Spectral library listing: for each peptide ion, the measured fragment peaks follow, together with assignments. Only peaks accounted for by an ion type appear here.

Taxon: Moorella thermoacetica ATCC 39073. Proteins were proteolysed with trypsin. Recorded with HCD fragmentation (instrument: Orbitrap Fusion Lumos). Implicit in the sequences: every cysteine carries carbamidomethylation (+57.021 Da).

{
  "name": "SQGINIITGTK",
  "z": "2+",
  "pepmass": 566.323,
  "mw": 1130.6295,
  "mz": [129.10,147.11,199.07,216.10,273.12,285.16,398.24,406.23,513.80,519.31,632.40,746.44,859.53,867.46,884.48,916.55],
  "i": [3,3,2,16,10,4,4,13,3,10,5,19,6,3,100,40],
  "label": ["y1-H2O","y1","b2-NH3","b2","b3","int(GIN)","int(GINI)","y4","y10-H2O²⁺","y5","y6","y7","y8","b9-NH3","b9","y9"]
}
Est. probability: 99%

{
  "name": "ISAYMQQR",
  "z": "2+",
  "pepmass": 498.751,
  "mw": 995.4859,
  "mz": [131.08,136.08,158.09,159.08,173.13,175.12,183.11,201.12,207.11,235.11,254.15,286.15,303.18,322.14,414.21,431.24,545.25,562.28,708.32,725.34,796.38,865.40,866.38,883.41],
  "i": [3,11,3,2,19,16,17,13,7,2,12,4,4,3,3,14,3,36,2,41,69,7,3,100],
  "label": ["int(SA-CO)","imm. Y","y1-NH3","int(SA)","a2","y1","b2-H2O","b2","int(AY-CO)","int(AY)","b3-H2O","y2-NH3","y2","int(SAY)","y3-NH3","y3","y4-NH3","y4","y5-NH3","y5","y6","y7-H2O","y7-NH3","y7"]
}
Est. probability: 99%

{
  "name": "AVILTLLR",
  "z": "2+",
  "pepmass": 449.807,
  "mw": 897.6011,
  "mz": [143.12,158.09,171.11,175.12,197.13,199.18,215.14,227.18,284.20,288.20,401.29,502.33,597.41,615.42,728.50],
  "i": [58,7,31,37,5,17,7,10,11,6,10,80,7,94,100],
  "label": ["a2","y1-NH3","b2","y1","int(LT-H2O)","int(IL-CO)","int(LT)","int(IL)","b3","y2","y3","y4","y5-H2O","y5","y6"]
}
Est. probability: 99%